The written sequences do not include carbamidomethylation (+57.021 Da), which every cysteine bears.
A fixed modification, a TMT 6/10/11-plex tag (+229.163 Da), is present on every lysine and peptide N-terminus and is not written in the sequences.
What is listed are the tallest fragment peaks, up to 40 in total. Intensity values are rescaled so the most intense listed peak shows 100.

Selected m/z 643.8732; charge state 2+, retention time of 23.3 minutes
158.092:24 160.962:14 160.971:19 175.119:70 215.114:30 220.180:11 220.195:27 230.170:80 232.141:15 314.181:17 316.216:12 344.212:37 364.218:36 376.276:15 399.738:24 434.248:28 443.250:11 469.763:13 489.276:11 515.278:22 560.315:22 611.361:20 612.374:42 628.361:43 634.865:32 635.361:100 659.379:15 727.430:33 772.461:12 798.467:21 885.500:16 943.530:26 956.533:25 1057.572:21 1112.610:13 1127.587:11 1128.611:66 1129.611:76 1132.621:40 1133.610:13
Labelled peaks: 158.092 is y1-17 | 175.119 is y1 | 215.114 is y2-17 | 230.170 is cleaved tag | 232.141 is y2 | 314.181 is y3-17 | 316.216 is a1 | 344.212 is b1 | 489.276 is y5 | 515.278 is b3 | 560.315 is y6 | 628.361 is b4 | 634.865 is prec-18^2+ | 635.361 is prec-17^2+ | 659.379 is y7 | 727.430 is b5 | 772.461 is y8 | 798.467 is b6 | 885.500 is b7 | 943.530 is y10 | 956.533 is b8
Interpretation: NGNLVASAVGR
Confidence in the match: secure
Other possibilities: none found
Modifications: only the fixed ones | Formula: C51[13C]4H96N17[15N]O17 | Theoretical neutral mass: 1285.7305 Da | Error: +1.0 ppm | Intensity explained: 57% | Backbone bonds with an ion: 9 of 10 | Observed mass: 1285.732 Da | Order not fixed by the main ion series: G2-N3

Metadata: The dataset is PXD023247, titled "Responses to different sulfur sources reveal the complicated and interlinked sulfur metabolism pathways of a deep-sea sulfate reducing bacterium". Sampled organism(s): Oceanidesulfovibrio marinus. The sample: run type: fraction series; strain: CS1; material: cells. The protein sample was treated with trypsin for digestion. Spectra from Q Exactive Plus, fragmentation method HCD.